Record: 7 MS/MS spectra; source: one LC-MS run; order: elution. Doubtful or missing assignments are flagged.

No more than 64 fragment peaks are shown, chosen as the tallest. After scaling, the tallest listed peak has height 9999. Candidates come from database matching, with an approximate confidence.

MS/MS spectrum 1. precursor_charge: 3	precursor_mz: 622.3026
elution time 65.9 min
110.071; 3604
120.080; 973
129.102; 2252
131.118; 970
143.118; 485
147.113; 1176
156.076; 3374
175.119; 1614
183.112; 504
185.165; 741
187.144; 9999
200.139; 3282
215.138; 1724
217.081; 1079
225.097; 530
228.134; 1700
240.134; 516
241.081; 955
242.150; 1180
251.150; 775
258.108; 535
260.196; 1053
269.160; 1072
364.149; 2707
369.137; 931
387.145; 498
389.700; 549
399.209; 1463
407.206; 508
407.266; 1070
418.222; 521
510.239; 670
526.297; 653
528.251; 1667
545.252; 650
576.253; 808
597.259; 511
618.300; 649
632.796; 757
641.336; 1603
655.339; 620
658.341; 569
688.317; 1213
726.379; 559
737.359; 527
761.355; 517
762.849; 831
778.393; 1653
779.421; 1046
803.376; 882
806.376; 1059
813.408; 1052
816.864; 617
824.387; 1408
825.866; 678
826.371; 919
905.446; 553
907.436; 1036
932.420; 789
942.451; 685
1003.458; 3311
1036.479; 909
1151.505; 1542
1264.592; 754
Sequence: NIIHGSDSVESAEKEIH
P(correct): 99%
Runners-up: none close
Order taken from the database: N1-I2, H4-D7, K14-E15
Fragment matches:
110.071: Imm-H
156.076: y1
200.139: a2
228.134: b2
251.150: y2-H2O
269.160: y2
407.206: y7^2
526.297: y4
655.339: y5
726.379: y6
737.359: b7
762.849: y14^2
806.376: b8-H2O
813.408: y7
824.387: b8
905.446: b9-H2O
942.451: y8

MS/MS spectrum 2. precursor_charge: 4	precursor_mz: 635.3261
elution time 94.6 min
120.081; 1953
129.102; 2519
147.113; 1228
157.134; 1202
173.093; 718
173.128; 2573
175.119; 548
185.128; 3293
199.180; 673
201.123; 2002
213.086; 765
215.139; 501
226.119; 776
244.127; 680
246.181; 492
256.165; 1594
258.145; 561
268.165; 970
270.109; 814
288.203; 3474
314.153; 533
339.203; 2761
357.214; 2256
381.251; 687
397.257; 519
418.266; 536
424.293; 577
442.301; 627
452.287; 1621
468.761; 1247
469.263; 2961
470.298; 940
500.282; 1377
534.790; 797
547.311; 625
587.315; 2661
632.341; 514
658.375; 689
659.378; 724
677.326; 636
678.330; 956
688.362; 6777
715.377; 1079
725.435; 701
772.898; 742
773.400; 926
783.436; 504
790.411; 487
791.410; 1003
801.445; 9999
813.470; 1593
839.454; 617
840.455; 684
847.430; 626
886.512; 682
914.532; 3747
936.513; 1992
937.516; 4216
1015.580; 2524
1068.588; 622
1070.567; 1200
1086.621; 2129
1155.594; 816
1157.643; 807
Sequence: GSVKPYTNFDAERDALNIETAVK
P(correct): 90%
Runners-up: none close
Order taken from the database: G1-V3, K4-Y6, T7-N8, D10-I18, T20-A21
Fragment matches:
120.081: Imm-F
129.102: y1-H2O
147.113: y1
201.123: y4-NH3^2
226.119: b3-H2O
244.127: b3
246.181: y2
418.266: y4
547.311: y5
632.341: b6
772.898: y14^2
773.400: y14^2+i
847.430: b8

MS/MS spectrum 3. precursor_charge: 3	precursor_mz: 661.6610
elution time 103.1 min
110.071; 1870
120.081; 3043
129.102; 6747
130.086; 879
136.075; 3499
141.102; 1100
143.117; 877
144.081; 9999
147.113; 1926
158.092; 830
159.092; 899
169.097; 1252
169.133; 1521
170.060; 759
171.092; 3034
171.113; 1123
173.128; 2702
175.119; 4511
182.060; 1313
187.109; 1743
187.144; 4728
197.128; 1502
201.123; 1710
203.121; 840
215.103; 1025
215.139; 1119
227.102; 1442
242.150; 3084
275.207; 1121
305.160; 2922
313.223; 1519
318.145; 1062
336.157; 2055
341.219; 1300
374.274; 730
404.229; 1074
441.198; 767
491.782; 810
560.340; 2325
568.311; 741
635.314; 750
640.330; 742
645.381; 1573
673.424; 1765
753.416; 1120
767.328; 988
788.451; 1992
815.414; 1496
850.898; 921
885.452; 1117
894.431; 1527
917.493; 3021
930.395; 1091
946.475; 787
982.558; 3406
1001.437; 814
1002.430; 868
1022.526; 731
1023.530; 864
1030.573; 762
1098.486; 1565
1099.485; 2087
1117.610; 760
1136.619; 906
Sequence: TVTNAVVTVPAYFNDSQ(deam)R
P(correct): 40%
Runners-up: TVTNAVVTVPAYFN(deam)DSQR (confidence 35%); something unlisted (confidence 25%)
The fragments leave the site open.
Fragment matches (best match):
120.081: Imm-F
136.075: Imm-Y
158.092: y1-NH3
173.128: a2
175.119: y1
201.123: b2
568.311: b6-H2O
767.328: y6
930.395: y7
982.558: b10
1001.437: y8
1098.486: y9
1099.485: y9+i

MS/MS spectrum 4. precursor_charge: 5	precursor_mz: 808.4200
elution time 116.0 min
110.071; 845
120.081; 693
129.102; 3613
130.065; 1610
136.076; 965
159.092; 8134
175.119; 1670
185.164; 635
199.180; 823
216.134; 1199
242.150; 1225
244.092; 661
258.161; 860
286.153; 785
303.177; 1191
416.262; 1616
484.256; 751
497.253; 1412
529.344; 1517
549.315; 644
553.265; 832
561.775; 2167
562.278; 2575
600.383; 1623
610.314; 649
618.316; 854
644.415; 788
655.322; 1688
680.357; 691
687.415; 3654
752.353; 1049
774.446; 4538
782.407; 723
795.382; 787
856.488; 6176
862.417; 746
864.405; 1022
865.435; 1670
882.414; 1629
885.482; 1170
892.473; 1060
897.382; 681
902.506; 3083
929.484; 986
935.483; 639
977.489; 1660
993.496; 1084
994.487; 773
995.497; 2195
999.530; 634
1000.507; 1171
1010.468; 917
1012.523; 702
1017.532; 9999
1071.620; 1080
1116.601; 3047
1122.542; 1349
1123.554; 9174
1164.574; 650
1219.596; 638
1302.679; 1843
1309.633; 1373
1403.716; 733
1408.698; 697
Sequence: KLHDEEIQELQAQ(deam)IQEQHVQIDVDVSKPDLTAALR
P(correct): 25%
Runners-up: KLHDEEIQELQAQIQ(deam)EQHVQIDVDVSKPDLTAALR (confidence 15%); KLHDEEIQELQAQIQEQ(deam)HVQIDVDVSKPDLTAALR (confidence 15%); KLHDEEIQELQAQIQEQHVQ(deam)IDVDVSKPDLTAALR (confidence 15%); something unlisted (confidence 30%)
The fragments leave the site open.
Fragment matches (best match):
110.071: Imm-H
175.119: y1
497.253: b8^2
553.265: b9-NH3^2
561.775: b9^2
562.278: b9^2+i
618.316: b10^2
644.415: y6
752.353: b6
856.488: y8
865.435: b7
892.473: y24^3
993.496: b8
1071.620: y10
1122.542: b9
1302.679: y23^2

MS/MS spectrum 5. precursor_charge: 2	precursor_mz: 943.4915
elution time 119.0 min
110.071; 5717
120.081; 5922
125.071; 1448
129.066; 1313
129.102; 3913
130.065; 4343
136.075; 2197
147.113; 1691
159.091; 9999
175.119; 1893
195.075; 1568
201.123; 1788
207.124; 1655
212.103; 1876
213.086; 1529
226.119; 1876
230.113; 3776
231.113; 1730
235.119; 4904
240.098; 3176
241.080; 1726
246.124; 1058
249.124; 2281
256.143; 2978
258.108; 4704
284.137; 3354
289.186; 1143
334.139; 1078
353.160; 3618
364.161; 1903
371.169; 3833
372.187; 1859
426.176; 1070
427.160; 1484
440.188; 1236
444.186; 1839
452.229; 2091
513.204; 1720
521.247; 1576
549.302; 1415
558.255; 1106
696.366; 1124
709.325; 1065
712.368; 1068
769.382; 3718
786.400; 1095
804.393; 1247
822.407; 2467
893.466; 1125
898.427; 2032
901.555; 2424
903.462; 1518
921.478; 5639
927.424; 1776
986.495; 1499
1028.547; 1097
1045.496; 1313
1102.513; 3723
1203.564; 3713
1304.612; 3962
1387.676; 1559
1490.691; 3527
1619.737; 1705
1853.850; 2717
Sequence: VLQQFKDSDLSHVQNK
P(correct): 45%
Runners-up: PNPNPKLEEGYPAFRR selected as M+1 (confidence 15%); something unlisted (confidence 40%)
Different peptides fit this precursor.
Fragment matches (best match):
110.071: Imm-H
120.081: Imm-F
129.102: y1-H2O
147.113: y1
372.187: y3-NH3
712.368: y6

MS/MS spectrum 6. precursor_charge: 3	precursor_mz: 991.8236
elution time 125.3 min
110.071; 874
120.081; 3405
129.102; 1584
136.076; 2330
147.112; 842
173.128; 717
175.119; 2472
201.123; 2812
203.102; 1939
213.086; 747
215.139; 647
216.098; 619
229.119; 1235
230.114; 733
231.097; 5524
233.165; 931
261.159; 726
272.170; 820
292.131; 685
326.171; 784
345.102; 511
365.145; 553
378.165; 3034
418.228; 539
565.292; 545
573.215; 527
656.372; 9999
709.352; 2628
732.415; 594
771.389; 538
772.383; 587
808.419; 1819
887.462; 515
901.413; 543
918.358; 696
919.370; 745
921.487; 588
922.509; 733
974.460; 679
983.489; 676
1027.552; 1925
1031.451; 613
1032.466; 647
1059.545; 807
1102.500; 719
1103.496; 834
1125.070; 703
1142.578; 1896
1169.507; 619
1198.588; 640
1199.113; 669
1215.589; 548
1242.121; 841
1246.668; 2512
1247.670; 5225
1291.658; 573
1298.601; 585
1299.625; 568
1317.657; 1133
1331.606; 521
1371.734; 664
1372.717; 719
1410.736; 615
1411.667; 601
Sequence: TEFLSFMNTELAAFTKN(deam)QKDPGVLDR
P(correct): 98%
Runners-up: none close
Order taken from the database: T1-E2, N8-F14, T15-K16, Q18-K19, P21-D25
Fragment matches:
120.081: Imm-F
173.128: int. LS-CO
175.119: y1
201.123: int. LS
203.102: a2
213.086: b2-H2O
216.098: int. NT
229.119: int. LD
231.097: b2
233.165: int. FL-CO
261.159: int. FL
378.165: b3
656.372: y6
771.389: y7
1027.552: y9
1059.545: y19^2
1125.070: y20^2
1142.578: y10
1198.588: y21^2
1242.121: y22^2
1371.734: y12

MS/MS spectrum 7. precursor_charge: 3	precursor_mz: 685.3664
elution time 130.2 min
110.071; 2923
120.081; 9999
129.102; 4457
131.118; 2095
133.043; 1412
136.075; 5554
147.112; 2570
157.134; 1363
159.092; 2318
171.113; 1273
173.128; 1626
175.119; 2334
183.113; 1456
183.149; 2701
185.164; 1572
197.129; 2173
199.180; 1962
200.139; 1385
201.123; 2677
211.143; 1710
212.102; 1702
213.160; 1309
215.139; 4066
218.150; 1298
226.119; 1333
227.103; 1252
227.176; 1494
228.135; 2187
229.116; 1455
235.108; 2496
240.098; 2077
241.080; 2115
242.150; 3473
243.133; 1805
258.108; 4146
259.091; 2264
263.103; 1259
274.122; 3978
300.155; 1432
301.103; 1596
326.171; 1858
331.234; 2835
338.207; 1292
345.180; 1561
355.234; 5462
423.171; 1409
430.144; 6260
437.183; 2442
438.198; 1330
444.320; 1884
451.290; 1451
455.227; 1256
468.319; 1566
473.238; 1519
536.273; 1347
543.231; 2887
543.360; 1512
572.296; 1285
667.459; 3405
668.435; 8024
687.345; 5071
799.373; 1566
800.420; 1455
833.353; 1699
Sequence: EIADLGEALATAVIPQWQ(deam)K
P(correct): 25%
Runners-up: EIADLGEALATAVIPQ(deam)WQK (confidence 10%); something unlisted (confidence 65%)
The fragments leave the site open.
Fragment matches (best match):
129.102: y1-H2O
147.112: y1
159.092: Imm-W
215.139: a2
243.133: b2
687.345: y5
799.373: b8
800.420: y6

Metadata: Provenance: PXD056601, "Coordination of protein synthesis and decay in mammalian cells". The sample originates from Mus musculus. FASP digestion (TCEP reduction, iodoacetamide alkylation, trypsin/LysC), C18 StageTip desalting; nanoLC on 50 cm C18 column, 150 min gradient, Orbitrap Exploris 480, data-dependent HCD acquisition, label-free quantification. The sample was digested using trypsin. Instrument: Orbitrap Exploris 480; fragmentation: HCD.